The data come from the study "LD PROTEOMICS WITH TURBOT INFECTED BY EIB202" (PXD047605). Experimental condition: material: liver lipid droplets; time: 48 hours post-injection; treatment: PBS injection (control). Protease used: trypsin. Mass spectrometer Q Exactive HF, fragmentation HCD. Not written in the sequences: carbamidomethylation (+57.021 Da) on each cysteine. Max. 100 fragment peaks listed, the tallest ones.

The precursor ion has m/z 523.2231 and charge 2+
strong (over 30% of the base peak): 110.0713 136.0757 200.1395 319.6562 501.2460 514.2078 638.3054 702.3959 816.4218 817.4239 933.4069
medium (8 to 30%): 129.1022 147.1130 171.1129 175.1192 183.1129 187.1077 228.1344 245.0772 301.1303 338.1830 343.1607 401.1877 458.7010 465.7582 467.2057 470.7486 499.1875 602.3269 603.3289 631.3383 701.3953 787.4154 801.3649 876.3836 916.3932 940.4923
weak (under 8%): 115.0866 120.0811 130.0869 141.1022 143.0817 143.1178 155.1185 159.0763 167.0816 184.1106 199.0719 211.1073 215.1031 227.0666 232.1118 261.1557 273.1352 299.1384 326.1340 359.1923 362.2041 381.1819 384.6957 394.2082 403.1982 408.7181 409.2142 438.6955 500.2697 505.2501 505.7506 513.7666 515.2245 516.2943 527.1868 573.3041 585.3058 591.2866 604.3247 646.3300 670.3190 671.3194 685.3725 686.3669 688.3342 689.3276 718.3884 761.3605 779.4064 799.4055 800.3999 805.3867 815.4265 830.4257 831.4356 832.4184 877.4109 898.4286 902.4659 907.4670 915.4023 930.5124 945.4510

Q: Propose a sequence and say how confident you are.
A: EDYHYYR
Certainty: confident, 99%

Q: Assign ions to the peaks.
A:
501.2460 → y3
110.0713 → Imm-H
319.6562 → y4^2+
638.3054 → y4
136.0757 → Imm-Y
401.1877 → y5^2+
338.1830 → y2
175.1192 → y1
801.3649 → y5
458.7010 → y6^2+
245.0772 → b2
916.3932 → y6
527.1868 → b4-H2O
227.0666 → b2-H2O
Apparently also in the isolation window: NLDVSRPDK, charge 2, m/z 522.28; its peaks: y1 147.1130, b2 228.1344, b3 343.1607, y3 359.1923, y5 602.3269, y6 701.3953, y7 816.4218